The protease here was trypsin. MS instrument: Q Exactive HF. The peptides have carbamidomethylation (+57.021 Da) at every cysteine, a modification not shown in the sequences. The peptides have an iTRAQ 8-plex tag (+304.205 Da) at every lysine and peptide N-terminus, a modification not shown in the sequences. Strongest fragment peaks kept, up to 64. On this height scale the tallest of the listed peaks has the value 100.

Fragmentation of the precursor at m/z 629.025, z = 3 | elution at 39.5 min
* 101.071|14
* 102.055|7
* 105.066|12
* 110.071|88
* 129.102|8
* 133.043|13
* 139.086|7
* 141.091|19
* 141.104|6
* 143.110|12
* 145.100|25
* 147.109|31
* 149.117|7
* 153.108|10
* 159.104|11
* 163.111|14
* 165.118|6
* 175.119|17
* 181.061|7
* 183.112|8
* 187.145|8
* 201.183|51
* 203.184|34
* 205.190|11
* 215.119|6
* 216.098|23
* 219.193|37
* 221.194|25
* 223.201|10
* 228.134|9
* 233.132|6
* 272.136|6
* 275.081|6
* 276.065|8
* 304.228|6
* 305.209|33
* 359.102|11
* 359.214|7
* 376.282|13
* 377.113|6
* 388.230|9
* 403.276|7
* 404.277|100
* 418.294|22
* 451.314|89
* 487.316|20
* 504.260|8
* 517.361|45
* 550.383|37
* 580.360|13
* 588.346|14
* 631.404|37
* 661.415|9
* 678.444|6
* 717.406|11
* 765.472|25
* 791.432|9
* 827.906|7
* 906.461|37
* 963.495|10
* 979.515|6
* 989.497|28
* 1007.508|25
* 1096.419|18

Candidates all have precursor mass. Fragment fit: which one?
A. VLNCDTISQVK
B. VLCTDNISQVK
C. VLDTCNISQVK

A fits best.

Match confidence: 0.99
Annotated peaks: 101.071 (imm. Q); 133.043 (imm. C(cam)); 305.209 (whole tag); 359.102 (internal CDT-H2O); 376.282 (a1); 377.113 (internal CDT); 404.277 (b1); 451.314 (y1); 517.361 (b2); 550.383 (y2); 631.404 (b3); 661.415 (y3-NH3); 678.444 (y3); 765.472 (y4); 791.432 (b4); 906.461 (b5); 979.515 (a6); 989.497 (b6-H2O); 1007.508 (b6)